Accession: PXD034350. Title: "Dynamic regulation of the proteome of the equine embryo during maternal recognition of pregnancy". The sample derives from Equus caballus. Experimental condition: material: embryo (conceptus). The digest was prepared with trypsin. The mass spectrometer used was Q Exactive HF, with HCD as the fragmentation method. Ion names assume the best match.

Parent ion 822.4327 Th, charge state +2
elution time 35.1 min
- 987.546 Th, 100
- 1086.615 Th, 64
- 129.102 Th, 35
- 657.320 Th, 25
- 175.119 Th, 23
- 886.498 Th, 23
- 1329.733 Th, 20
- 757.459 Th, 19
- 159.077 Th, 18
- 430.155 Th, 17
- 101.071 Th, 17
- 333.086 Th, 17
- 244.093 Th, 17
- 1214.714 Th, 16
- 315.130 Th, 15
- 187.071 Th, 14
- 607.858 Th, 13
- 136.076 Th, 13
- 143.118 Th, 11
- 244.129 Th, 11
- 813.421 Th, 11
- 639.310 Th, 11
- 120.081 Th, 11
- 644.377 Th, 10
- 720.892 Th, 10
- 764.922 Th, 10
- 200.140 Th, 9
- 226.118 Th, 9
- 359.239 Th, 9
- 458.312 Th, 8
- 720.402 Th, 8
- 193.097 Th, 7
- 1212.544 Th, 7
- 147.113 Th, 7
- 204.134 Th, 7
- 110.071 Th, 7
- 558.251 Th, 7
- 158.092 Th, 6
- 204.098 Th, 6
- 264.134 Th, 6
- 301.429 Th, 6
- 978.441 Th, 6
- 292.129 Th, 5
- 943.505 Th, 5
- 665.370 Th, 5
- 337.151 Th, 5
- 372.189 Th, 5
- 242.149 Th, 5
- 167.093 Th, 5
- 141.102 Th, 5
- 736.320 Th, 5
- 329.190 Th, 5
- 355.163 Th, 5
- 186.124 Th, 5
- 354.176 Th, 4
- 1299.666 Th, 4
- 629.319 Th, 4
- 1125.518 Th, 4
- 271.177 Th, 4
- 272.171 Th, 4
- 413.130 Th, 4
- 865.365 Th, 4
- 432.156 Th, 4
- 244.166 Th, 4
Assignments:
m/z 175.12: y1
m/z 359.24: y3
m/z 458.31: y4
m/z 644.38: y5
m/z 757.46: y6
m/z 886.50: y7
m/z 987.55: y8
m/z 1086.62: y9
m/z 1214.71: y10
m/z 607.86: y10^2
m/z 1329.73: y11
m/z 665.37: y11^2
m/z 764.92: y13^2
m/z 187.07: b2
m/z 315.13: b3
m/z 430.16: b4
m/z 558.25: b5
m/z 657.32: b6
m/z 158.09: y1-NH3
m/z 271.18: y2-NH3
m/z 720.40: y12-H2O^2
m/z 720.89: y12-NH3^2
m/z 413.13: b4-NH3
m/z 639.31: b6-H2O
m/z 159.08: a2
m/z 813.42: parent-H2O^2
m/z 244.09: internal QD
m/z 244.13: internal DK
m/z 372.19: internal QDK
m/z 101.07: immonium Q
ID: DAQDKVTELE[+57.0215]VALR - high, 90%
Calculated monoisotopic mass: 1642.8526 Da
Cleavages seen: 12 of 13
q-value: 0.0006
From protein: Keratin, type II cytoskeletal 8 (KRT8, A0A5F5PVN6)
Neutral mass: 1642.851 Da
Stretches of unproven order: A12-L13